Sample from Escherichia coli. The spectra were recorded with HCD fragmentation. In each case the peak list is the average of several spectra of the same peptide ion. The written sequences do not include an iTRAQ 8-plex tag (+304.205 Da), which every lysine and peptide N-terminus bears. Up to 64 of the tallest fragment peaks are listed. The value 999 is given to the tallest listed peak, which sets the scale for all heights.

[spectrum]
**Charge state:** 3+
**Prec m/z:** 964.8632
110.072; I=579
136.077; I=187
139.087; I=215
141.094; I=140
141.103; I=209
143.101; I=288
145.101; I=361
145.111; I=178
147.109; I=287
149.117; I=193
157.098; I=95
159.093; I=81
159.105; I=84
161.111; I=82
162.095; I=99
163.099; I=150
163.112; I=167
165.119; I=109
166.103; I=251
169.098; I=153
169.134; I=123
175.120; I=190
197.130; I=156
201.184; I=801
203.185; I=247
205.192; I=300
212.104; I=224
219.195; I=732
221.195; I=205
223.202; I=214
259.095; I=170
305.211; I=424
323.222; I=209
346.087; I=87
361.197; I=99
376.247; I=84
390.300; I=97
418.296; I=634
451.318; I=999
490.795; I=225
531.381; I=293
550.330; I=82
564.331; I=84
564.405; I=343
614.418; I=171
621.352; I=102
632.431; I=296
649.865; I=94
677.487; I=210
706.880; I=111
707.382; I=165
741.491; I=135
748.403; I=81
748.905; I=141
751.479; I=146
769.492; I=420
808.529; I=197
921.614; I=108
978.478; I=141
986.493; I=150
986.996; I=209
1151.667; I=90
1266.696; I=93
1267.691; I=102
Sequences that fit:
#1 IITHPNFNGNTLDN(deam)DIMLIK (0.98)
PTMs: deamidation on N14 | Theoretical neutral mass: 2891.5676 Da | Share of listed intensity explained: 50% | Order taken from the database: P5-N6, T11-L12, N14-D15
Labelled peaks:
imm(H)	110.072
internal-PN	212.104
tag ion	305.211
internal-DN(deam)D	346.087
b4-H2O++	376.247
a1	390.300
b1	418.296
y1	451.318
b6++	490.795
b2	531.381
b7++	564.331
y2	564.405
b3-H2O	614.418
b8++	621.352
b3	632.431
b9++	649.865
y3	677.487
b10++	706.880
b10++ iso1	707.382
a4	741.491
b11-H2O++	748.403
b11-H2O++ iso1	748.905
b4-H2O	751.479
b4	769.492
y4	808.529
y5	921.614
b15++	986.493
b15++ iso1	986.996
y7	1151.667
y8	1266.696
y8 iso1	1267.691